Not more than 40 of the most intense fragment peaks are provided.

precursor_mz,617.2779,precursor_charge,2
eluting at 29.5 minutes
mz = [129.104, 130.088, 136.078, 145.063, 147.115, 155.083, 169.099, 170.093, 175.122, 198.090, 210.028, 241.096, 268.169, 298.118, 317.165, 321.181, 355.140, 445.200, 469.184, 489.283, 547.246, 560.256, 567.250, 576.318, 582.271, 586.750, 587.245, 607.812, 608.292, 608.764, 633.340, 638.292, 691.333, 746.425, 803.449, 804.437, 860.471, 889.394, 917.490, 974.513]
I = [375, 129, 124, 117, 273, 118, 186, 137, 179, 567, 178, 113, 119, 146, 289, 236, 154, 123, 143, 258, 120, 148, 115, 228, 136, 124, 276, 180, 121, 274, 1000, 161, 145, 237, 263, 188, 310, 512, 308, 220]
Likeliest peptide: [Delta:H(2)C(2)]-NGFGGHAMDSSK 85%
Mods: an acetaldehyde adduct on the N-terminus; Mass error: +13.6 ppm; Cleavages seen: 7 of 11; Protein: Decarboxylating 6-phosphogluconate dehydrogenase (gnd, A0AB35G114); Species: Leuconostoc gelidum; Neutral mass: 1232.541 Da
Marked peaks: y1-H2O = 129.104; y1-NH3 = 130.088; y1 = 147.115; a2 = 170.093; b2 = 198.090; a3 = 317.165; y3 = 321.181; y9++ = 445.200; y11++ = 547.246; y5 = 567.250; precursor-NH3++ = 608.764; y6 = 638.292; y9 = 889.394

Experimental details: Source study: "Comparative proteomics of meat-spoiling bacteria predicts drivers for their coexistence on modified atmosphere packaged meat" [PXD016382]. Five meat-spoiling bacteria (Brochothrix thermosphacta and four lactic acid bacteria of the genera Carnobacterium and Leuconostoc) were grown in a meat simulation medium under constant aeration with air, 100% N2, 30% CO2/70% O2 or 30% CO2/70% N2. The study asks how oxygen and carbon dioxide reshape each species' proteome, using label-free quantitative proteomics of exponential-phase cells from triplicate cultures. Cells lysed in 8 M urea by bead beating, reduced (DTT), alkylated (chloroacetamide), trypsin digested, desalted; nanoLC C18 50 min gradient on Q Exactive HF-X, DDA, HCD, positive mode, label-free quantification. Experimental condition: material: bacterial cells; medium: meat simulation medium; time: exponential growth phase. Digestion protease: trypsin. Instrument: Q Exactive HF-X (fragmentation by HCD).